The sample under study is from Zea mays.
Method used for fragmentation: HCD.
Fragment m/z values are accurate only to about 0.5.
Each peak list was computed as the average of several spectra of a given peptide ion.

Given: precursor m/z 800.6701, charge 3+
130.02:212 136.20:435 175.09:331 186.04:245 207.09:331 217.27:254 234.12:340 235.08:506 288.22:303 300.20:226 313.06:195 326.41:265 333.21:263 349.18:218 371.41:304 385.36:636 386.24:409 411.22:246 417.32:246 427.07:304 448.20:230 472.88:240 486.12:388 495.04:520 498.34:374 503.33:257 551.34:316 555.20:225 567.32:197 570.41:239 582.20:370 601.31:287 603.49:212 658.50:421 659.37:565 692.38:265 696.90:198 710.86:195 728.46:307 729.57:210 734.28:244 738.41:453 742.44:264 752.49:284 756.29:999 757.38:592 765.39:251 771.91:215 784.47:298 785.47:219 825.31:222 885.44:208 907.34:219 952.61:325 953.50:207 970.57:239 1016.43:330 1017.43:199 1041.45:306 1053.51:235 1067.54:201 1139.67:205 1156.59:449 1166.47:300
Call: MM(+15.99)M(+15.99)ESNPYFAVNAGS(+79.97)PLDVSK
Reliability: 40%
Lower-ranked matches: M(+15.99)M(+15.99)MESNPYFAVNAGS(+79.97)PLDVSK, probability 30%; M(+15.99)MM(+15.99)ESNPYFAVNAGS(+79.97)PLDVSK, probability 30%
Explained peaks, assuming the first: 136.20: imm(Y); 217.27: y2-NH3+; 234.12: y2+; 333.21: y3+; 448.20: y4+; 555.20: b4+; 570.41: y12-H3PO4++; 658.50: y6+; 756.29: b6+; 757.38: b6+ M+1; 784.47: y8-H3PO4+; 825.31: y7+ or a7+; 1016.43: b8+; 1017.43: b8+ M+1; 1067.54: y10+; 1139.67: y12-H3PO4+; 1166.47: y11+